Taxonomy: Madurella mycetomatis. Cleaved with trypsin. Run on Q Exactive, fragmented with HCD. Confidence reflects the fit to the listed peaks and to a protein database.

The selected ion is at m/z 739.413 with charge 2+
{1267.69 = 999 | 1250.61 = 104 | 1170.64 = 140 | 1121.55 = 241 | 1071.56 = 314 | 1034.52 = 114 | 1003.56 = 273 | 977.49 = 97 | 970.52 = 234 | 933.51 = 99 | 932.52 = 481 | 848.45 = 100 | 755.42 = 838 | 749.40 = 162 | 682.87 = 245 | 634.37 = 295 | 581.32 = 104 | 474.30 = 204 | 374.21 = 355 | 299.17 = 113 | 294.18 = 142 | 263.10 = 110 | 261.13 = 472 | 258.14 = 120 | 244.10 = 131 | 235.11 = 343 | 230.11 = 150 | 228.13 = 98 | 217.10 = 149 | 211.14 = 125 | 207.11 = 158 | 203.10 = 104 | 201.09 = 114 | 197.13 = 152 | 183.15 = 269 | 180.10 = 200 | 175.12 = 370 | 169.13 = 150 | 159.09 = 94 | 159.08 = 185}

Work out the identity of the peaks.
| m/z | ion |
|---|---|
| 175.12 | y1 |
| 183.15 | a2 |
| 211.14 | b2 |
| 294.18 | PPV internal |
| 682.87 | y13++ |
| 755.42 | y7 |
| 970.52 | y9 |
| 1071.56 | y10 |
| 1267.69 | y12 |

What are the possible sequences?
LPPVTSQPPAALMR
Estimated probability: 99%

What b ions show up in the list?
b2.